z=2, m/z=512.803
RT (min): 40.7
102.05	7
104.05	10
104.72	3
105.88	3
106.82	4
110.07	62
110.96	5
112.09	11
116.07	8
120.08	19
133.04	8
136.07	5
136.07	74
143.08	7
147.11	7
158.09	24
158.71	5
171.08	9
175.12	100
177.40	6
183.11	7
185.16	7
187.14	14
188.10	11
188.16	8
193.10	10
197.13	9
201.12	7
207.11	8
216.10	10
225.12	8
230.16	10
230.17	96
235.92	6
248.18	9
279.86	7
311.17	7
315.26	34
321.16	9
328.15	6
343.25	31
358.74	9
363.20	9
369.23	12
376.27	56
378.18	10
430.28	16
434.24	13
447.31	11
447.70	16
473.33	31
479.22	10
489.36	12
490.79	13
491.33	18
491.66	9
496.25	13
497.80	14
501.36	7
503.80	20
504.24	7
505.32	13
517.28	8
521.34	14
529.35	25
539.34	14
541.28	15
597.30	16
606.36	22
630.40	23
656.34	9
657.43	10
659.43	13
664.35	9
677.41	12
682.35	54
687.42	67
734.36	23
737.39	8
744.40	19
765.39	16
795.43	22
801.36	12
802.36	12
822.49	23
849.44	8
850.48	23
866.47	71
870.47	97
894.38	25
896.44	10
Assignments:
175.12	y1
496.25	y4
682.35	y6
343.25	b1
430.28	b2
529.35	b3
630.40	b4
687.42	b5
850.48	b6
158.09	y1-NH3
321.16	y2-NH3
378.18	y3-NH3
479.22	y4-NH3
315.26	a1
501.36	a3
822.49	a6
503.80	parent-H2O++
112.09	Imm-R-NH3
136.07	Imm-Y
230.17	tag ion
Likeliest peptide: (+229.16)-ISVTGYR - 95%
Modifications: a TMT 6/10/11-plex tag on the N-terminus
Calculated mass: 1023.5916 Da
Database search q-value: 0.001

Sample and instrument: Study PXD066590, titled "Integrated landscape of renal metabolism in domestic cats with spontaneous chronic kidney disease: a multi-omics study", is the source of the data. Source species: Felis catus. Sample details: material: kidney cortex. The digest was prepared with trypsin. Mass spectrometer: Orbitrap Fusion Lumos.